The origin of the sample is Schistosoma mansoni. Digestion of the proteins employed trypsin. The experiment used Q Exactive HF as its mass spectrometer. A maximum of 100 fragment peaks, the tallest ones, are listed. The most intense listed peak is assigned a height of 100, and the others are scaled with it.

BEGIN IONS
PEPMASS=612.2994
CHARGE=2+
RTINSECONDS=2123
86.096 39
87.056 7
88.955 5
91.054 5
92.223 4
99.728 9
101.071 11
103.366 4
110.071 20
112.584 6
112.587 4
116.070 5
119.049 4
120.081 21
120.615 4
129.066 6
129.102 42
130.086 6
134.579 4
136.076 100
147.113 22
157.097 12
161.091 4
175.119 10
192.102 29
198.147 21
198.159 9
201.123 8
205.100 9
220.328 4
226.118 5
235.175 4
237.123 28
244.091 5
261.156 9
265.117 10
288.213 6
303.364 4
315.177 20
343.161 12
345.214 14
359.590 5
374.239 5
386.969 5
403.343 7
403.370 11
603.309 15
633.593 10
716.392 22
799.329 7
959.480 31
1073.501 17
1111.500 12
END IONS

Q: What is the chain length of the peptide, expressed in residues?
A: 10 residues in total.

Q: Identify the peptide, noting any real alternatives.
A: YTNELNDLNK
Match confidence: 99%

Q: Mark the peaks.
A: Imm-L/I 86.096, Imm-N 87.056, y1-H2O 129.102, y1-NH3 130.086, Imm-Y 136.076, y1 147.113, a2 237.123, int NE 244.091, y2 261.156, b2 265.117, int LND 343.161, y3 374.239, y5 603.309, y6 716.392, y8 959.480

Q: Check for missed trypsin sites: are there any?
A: It has none.